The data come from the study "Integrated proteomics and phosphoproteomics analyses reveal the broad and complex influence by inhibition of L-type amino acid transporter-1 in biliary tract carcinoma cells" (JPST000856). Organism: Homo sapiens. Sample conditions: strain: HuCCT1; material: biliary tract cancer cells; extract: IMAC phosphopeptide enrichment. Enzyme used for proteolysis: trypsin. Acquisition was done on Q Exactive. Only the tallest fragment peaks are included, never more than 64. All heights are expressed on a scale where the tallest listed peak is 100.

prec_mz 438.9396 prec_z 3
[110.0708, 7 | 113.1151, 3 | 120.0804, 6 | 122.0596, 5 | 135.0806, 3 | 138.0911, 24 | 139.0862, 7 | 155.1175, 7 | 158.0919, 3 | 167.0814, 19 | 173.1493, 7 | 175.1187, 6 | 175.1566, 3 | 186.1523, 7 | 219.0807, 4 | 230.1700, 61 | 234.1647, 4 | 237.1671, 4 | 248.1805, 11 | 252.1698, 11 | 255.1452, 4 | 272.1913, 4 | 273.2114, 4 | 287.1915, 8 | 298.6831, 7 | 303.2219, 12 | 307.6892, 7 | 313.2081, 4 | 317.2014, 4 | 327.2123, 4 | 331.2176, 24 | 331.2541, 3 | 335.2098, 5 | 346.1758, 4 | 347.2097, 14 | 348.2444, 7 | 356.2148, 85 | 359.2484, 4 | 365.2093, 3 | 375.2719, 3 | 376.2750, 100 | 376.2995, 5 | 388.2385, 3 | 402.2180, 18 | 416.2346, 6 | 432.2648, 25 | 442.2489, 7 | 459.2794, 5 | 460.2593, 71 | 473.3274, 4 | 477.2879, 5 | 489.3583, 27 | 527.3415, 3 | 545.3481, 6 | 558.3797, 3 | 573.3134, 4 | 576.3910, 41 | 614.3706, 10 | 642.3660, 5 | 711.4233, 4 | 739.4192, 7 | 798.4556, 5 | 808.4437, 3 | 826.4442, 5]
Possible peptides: {"[+229.1629]-IPSSPDLK[+229.1629]": "98%"}
Mods: a TMT 6/10/11-plex tag on the N-terminus and a TMT 6/10/11-plex tag on K8; Formula: C54[13C]8H105N11[15N]2O17; Calculated monoisotopic mass: 1313.7960 Da; Precursor mass error: +0.7 ppm; Matched intensity: 29%; Bonds covered: 5 of 7; Protein: Potassium voltage-gated channel subfamily A member 2 (KCNA2, P16389); Residues the ladder does not order: I1-S3
Annotation: 230.1700 intact tag, 359.2484 y1-NH3, 376.2750 y1, 489.3583 y2, 527.3415 b3, 614.3706 b4, 711.4233 b5, 798.4556 a6, 808.4437 b6-H2O, 826.4442 b6